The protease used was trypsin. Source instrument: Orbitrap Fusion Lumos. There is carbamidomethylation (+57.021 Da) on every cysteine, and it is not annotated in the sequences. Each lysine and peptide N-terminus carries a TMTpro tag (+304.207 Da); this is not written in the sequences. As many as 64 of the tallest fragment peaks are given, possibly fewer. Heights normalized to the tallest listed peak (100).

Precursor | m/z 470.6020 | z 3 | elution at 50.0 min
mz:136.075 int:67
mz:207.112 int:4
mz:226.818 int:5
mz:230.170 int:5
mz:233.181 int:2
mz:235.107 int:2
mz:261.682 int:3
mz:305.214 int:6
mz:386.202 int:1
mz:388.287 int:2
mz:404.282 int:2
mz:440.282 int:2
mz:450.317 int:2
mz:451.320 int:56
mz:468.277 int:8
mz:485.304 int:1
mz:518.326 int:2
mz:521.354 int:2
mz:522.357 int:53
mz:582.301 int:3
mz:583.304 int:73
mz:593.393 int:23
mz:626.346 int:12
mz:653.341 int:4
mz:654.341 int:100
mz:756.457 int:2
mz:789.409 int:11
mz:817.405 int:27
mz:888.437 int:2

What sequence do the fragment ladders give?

With m/z 470.6020 and charge 3+, the precursor has a neutral mass of 1408.784 Da.

Start at 19.018 (water plus a proton) and follow the y series from the C-terminus:
y1 451.320: +432.302 = K(+304.21)
y2 522.357: +71.037 = A
y3 593.393: +71.036 = A
y4 756.457: +163.064 = Y
Mass difference, last y ion to MH+: 653.33 = a gap that may be W + Y, after taking off the terminal +304.21 (this step gives no order)

The b-ion series, read from the N-terminus, with a start of 1.007 (one proton):
b1 468.277: +467.270 = Y with the terminal +304.21
b2 583.304: +115.027 = D
b3 654.341: +71.037 = A
b4 817.405: +163.064 = Y
b5 888.437: +71.032 = A
Delta mass, final b ion to full peptide (MH+ minus water): 503.34 = a gap that may be A + K(+304.21) (this step gives no order)

Sequence matched: YDAYAAK (theoretical mass 1408.785 Da).

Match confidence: 0.99
Interpreted peaks:
  136.08 immonium Y
  207.11 internal AY-CO
  235.11 internal AY
  261.68 y2^2
  305.21 intact tag
  440.28 a1
  451.32 y1
  468.28 b1
  522.36 y2
  583.30 b2
  593.39 y3
  626.35 a3
  654.34 b3
  756.46 y4
  789.41 a4
  817.41 b4
  888.44 b5